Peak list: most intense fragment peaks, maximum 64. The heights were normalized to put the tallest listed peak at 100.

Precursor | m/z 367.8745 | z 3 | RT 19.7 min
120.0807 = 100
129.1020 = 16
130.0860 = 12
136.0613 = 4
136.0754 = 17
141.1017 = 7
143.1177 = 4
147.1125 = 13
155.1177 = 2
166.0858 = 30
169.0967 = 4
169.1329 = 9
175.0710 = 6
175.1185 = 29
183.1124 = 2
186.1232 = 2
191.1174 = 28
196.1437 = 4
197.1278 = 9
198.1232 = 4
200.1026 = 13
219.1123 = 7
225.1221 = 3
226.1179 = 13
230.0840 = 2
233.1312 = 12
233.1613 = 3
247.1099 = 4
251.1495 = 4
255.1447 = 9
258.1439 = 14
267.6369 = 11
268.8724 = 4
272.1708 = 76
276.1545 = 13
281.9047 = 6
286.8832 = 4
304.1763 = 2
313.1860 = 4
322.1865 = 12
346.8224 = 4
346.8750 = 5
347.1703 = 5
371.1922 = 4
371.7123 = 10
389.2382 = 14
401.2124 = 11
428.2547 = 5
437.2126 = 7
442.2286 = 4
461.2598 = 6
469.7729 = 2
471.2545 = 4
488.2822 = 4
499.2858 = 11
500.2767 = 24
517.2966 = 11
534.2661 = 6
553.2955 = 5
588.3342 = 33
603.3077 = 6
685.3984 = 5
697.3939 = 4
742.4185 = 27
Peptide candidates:
#1 VM[Oxidation]IGK[Carbamidomethyl]VEPR (prob. 90%)
PTMs: oxidation on M2 and carbamidomethylation on K5
Chemical formula: C47H84N14O14S
Matched intensity: 29%
Bonds covered: 7 of 8
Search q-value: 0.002
Protein: Dolichyl-diphosphooligosaccharide--protein glycosyltransferase subunit SWP1 (SWP1, Q02795)
Taxon: Saccharomyces cerevisiae
Order taken from the database: V1-M2
Labelled peaks: 175.1185 = y1, 272.1708 = y2, 401.2124 = y3, 500.2767 = y4, 685.3984 = y5, 742.4185 = y6, 371.7123 = y6^2, 428.2547 = y7^2, 247.1099 = b2, 255.1447 = y2-17, 183.1124 = b2-64, 219.1123 = a2, 471.2545 = internal GK[Carbamidomethyl]VE

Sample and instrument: Derived from Saccharomyces cerevisiae. The study compares the two isoforms of the yeast oligosaccharyltransferase complex, containing either Ost3p or Ost6p, purified from engineered strains that express only one isoform. Mass spectrometry of the purified complexes measured glycosylation site occupancy (after EndoH treatment) and site-specific glycan profiles on the complex glycoproteins Stt3p, Wbp1p and Ost1p. Kinetic assays with synthetic peptides and lipid-linked oligosaccharides were done separately by UPLC. Immunopurified OST complexes (Ost4-1D4 tag) digested by FASP with trypsin; for site occupancy, peptides deglycosylated with EndoH; C18 ZipTip desalting; nanoLC C18 on Q Exactive, HCD data-dependent MS/MS (400–2000 m/z for occupancy, 800–2000 m/z for glycoprofiling). Sample conditions: strain: BY4742 derivative; material: purified oligosaccharyltransferase complex; genotype: OST3 complex only (ost6 deletion, OST3 overexpression, OST4-1D4 tag); extract: tryptic peptides, EndoH deglycosylated. Proteins were cut into peptides with trypsin. Fragmentation by HCD; spectra measured on Q Exactive.